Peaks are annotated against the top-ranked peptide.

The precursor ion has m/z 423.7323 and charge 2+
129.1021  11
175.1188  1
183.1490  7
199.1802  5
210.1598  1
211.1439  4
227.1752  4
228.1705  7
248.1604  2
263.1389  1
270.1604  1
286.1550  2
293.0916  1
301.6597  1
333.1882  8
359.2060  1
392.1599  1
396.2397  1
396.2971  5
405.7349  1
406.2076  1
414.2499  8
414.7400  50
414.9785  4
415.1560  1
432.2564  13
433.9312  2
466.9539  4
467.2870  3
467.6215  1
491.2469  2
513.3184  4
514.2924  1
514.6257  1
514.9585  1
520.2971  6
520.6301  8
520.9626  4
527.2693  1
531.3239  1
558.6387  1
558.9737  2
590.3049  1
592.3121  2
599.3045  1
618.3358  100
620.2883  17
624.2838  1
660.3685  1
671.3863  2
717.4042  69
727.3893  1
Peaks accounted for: 248.1604 (y2); 491.2469 (y5); 620.2883 (y6); 227.1752 (b2); 599.3045 (b6); 129.1021 (y1-H2O); 199.1802 (a2)
Shortlist:
1. IIEAGDTK, probable
Calculated mass: 845.4494 Da
Precursor error: +0.7 ppm
Intensity explained: 11%
Bond coverage: 3 of 7
Taxon: Staphylococcus aureus
Measured neutral mass: 845.450 Da
Residues whose order the peaks leave open: A4-D6, T7-K8

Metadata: Species sampled: Staphylococcus aureus. Sample details: strain: USA300 JE2; material: cells; medium: tryptic soy agar with 100 mM MgCl2; time: 24 h growth; extract: streptavidin enrichment of probe-labelled proteins. The digest was prepared with trypsin. MS2 spectra: CID, acquired on LTQ Orbitrap.